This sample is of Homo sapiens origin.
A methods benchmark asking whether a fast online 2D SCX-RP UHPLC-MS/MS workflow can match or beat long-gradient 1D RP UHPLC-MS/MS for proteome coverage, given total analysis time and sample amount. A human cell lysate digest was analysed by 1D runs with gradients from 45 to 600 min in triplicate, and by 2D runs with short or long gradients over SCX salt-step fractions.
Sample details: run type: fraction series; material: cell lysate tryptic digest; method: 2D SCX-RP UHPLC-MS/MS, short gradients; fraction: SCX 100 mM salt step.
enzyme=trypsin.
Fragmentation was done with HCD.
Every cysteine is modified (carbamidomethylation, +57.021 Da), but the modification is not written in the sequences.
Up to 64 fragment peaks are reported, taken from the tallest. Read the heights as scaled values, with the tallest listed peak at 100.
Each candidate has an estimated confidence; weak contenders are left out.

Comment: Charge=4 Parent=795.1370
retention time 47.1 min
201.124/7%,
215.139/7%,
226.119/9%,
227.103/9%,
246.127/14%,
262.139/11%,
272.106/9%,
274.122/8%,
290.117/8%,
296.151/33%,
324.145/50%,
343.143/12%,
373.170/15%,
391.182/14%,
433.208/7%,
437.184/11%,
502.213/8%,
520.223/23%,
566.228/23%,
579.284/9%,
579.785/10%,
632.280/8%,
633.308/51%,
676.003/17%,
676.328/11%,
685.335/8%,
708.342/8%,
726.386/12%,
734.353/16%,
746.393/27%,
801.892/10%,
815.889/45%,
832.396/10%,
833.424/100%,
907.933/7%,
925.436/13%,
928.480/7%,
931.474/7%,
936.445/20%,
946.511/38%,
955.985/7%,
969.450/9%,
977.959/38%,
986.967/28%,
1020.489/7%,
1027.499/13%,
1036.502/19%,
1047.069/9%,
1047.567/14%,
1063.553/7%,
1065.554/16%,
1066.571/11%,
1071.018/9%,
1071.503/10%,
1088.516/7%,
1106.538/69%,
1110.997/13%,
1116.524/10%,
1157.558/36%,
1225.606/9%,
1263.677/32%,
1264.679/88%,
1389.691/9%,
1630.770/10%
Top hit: CKFEPPLFHPN[Deamidated]VYPSGTVCLSILEEDK
Confidence: 98%
Modifications: deamidation on N11
Calculated monoisotopic mass: 3176.5199 Da
Bonds covered: 13 of 26
Protein: SUMO-conjugating enzyme UBC9 (UBE2I, P63279)
Position in protein: 75-101
Protein's organism: Homo sapiens
Labelled peaks: 201.124 int. TV, 227.103 int. EP, 262.139 y2, 272.106 b2-NH3, 274.122 b4-H2O++, 373.170 y3-H2O, 391.182 y3, 502.213 y4-H2O, 520.223 y4, 633.308 y5, 734.353 b12++, 746.393 y6, 815.889 b13++, 833.424 y7, 907.933 b15++, 936.445 b16++, 946.511 y8, 977.959 b17-H2O++, 986.967 b17++, 1027.499 b18-H2O++, 1036.502 b18++, 1071.018 y19-H2O++, 1071.503 y19-NH3++, 1106.538 y9, 1116.524 b19++, 1630.770 b13